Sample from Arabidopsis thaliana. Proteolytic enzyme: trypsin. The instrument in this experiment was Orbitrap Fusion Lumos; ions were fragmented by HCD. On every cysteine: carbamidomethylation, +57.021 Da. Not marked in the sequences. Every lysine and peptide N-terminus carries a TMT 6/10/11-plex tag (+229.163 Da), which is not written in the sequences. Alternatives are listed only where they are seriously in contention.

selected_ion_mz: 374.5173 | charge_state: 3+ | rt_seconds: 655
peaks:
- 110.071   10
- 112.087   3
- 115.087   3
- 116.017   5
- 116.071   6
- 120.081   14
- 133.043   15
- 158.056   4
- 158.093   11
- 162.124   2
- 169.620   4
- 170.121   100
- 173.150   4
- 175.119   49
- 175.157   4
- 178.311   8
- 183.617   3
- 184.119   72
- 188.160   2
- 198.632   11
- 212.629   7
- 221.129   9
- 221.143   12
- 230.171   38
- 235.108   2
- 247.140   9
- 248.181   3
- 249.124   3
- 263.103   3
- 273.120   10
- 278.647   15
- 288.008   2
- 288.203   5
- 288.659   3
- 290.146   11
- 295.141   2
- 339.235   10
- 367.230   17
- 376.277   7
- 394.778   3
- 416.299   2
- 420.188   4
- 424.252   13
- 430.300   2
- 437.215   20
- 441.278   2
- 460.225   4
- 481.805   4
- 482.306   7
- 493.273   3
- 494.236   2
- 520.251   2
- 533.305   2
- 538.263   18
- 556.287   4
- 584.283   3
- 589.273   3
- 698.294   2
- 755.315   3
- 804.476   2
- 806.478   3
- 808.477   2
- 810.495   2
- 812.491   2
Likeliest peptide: HGCTFDR
Confidence: 0.99
Mods: only the fixed ones; Monoisotopic mass: 1120.5287 Da; Precursor mass error: +1.2 ppm; Matched intensity: 58%; Bonds covered: 6 of 6; Precursor neutral mass: 1120.530 Da; Residues the ladder does not order: none
Matched peaks: {"175.119": "y1", "290.146": "y2", "437.215": "y3", "538.263": "y4", "698.294": "y5", "755.315": "y6", "367.230": "b1", "184.119": "b1++", "424.252": "b2", "212.629": "b2++", "584.283": "b3", "158.093": "y1-NH3", "273.120": "y2-NH3", "420.188": "y3-NH3", "520.251": "y4-H2O", "339.235": "a1", "556.287": "a3", "221.129": "int(TF-CO)", "235.108": "int(FD-CO)", "249.124": "int(TF)", "263.103": "int(FD)", "110.071": "H immonium", "112.087": "R-NH3 immonium", "120.081": "F immonium", "133.043": "C(cam) immonium", "230.171": "whole tag"}